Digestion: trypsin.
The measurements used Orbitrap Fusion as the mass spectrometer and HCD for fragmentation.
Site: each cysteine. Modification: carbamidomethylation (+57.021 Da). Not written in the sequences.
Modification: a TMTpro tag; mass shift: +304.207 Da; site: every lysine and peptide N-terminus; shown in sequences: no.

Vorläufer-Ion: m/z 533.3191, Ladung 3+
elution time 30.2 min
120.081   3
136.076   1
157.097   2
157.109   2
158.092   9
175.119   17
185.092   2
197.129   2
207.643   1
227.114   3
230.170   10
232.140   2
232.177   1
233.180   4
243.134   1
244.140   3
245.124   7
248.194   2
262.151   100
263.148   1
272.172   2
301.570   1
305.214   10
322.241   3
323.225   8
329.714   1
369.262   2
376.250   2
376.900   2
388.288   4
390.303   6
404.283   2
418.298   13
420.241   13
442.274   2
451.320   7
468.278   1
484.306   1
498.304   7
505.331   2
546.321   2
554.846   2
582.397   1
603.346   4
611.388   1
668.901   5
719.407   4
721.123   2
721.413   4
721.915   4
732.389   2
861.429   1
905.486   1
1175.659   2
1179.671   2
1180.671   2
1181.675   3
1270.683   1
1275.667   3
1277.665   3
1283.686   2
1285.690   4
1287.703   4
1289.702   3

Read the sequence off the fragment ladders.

The 3+ precursor at m/z 533.3191 corresponds to a neutral mass of 1596.935 Da.

y ions read from the C-terminal end; the starting point is water plus a proton (19.018):
y1 175.119: +156.101 = R
y2 262.151: +87.032 = S
y 603.346: +341.195 = a gap (residues unknown)
y 732.389: +129.043 = E
y 861.429: +129.040 = E
Intact peptide (MH+) less the final y ion: 736.51 = K(+304.21) with the terminal +304.21

Together the steps give KEE<341.195>SR, with each open stretch written as its mass.

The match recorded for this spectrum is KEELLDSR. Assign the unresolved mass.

- LLD: calculated 341.195, observed 341.195
Calculated mass 1596.933 Da; observed 1596.935 Da.

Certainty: secure
What each peak is: 157.11: y1-H2O, 158.09: y1-NH3, 175.12: y1, 243.13: int EL, 244.14: y2-H2O, 245.12: y2-NH3, 262.15: y2, 305.21: tag ion, 369.26: b1²⁺, 498.30: b3²⁺, 554.85: b4²⁺, 603.35: y5, 611.39: b5²⁺, 668.90: b6²⁺, 732.39: y6, 861.43: y7